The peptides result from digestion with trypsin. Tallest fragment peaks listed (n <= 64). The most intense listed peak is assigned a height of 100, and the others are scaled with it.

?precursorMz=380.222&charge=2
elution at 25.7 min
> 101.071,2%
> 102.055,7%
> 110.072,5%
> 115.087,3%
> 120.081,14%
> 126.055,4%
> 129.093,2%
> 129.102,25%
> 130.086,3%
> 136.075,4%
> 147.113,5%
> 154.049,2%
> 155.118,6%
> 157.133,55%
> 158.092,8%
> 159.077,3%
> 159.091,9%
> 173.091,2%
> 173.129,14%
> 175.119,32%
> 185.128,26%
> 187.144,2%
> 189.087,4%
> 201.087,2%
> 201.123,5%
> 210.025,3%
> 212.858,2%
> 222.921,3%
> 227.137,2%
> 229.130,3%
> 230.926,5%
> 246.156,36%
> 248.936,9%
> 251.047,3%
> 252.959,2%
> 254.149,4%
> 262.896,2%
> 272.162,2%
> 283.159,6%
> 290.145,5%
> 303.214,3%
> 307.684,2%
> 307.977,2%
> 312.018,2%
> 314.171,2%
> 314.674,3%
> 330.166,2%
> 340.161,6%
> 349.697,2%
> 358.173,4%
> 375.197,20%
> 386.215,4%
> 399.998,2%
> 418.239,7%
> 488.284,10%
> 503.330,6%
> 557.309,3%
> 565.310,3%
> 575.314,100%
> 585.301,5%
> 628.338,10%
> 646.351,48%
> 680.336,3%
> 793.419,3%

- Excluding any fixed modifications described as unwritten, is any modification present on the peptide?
  No, nothing to report.

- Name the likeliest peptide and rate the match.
  LASIEAR
Match confidence: 99%

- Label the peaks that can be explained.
  - immonium E, 102.055
- a2, 157.133
- y1-NH3, 158.092
- AS internal, 159.077
- EA-CO internal, 173.091
- SI-CO internal, 173.129
- y1, 175.119
- b2, 185.128
- EA internal, 201.087
- SI internal, 201.123
- y2-NH3, 229.130
- y2, 246.156
- b3-H2O, 254.149
- b3, 272.162
- IEA internal, 314.171
- y6-H2O++, 314.674
- SIE internal, 330.166
- y3-NH3, 358.173
- y3, 375.197
- y4, 488.284
- y5-H2O, 557.309
- y5, 575.314
- y6-H2O, 628.338
- y6, 646.351

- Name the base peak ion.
  Peak at m/z 575.314, assigned y5: the last 5 residues (SIEAR), charge 1+.

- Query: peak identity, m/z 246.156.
  Identity of m/z 246.156: y2 - the last 2 residues (AR), charge 1+.

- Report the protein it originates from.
  Roundabout homolog 1 (Robo1, O89026, Mus musculus), residues 1472 to 1478 (shared; other genes: 2).

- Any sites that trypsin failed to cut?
  Zero.